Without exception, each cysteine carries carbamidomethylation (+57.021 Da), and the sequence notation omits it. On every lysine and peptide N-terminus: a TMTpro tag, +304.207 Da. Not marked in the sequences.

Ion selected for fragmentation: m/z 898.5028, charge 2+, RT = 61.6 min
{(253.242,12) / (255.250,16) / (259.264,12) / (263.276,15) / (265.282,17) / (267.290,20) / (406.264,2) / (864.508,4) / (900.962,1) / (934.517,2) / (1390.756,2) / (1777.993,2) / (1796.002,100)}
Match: TPAASEAPSSAAK
Confidence in the match: 60%
Neutral mass: 1794.991 Da
Assigned peaks: b1 (406.26); y6 (864.51); y12 (1390.76); prec (1796.00)

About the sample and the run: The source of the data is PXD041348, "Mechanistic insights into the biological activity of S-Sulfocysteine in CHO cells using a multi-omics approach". The sample is from Cricetulus griseus. Recorded for this sample: run type: fraction series; strain: CHO-K1 GS; material: cells; extract: tryptic peptides, high pH reversed-phase fraction; fraction: fraction 2. Protease used: trypsin. Data acquired on timsTOF Pro.